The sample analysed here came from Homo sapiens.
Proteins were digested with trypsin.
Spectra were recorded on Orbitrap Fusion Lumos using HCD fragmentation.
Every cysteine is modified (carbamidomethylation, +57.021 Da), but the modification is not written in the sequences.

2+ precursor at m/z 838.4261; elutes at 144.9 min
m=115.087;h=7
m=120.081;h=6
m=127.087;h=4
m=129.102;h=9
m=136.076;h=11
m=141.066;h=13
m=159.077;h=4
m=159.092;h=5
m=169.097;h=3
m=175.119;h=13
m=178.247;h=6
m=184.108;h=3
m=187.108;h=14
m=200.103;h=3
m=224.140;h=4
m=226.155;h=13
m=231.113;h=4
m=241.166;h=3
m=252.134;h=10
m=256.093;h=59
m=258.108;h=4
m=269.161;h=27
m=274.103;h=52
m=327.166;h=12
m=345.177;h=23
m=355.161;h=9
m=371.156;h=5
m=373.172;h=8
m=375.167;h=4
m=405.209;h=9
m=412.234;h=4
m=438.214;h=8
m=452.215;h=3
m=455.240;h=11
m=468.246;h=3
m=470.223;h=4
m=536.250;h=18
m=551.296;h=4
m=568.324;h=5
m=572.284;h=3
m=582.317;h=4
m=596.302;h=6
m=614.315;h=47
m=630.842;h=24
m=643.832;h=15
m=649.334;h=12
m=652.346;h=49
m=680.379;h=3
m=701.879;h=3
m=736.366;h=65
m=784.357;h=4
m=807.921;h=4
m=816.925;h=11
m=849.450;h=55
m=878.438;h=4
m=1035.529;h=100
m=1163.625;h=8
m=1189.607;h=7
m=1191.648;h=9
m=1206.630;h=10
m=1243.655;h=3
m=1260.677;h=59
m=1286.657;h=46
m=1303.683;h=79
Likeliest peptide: GTDVPK(carb)WISIMTER
Certainty: 0.90
Mods: carbamylation on K6
Theoretical neutral mass: 1674.8399 Da
Precursor error: -1.4 ppm
Precursor neutral mass: 1674.838 Da
Assigned peaks:
mz,ion
1035.529,y8
1303.683,y10
736.366,y6
256.093,b3-H2O
849.450,y7
274.103,b3
652.346,y10^2
1286.657,y10-NH3
269.161,int. PK(carb)
345.177,a4
536.250,y4
643.832,y10-NH3^2
175.119,y1
141.066,b2-H2O
649.334,y5
455.240,int. PK(carb)W
1206.630,y9
355.161,b4-H2O
405.209,y3
373.172,b4
1189.607,y9-NH3
568.324,int. PK(carb)WI
159.092,W immonium
159.077,b2
470.223,b5
241.166,int. PK(carb)-CO
452.215,b5-H2O
701.879,y11^2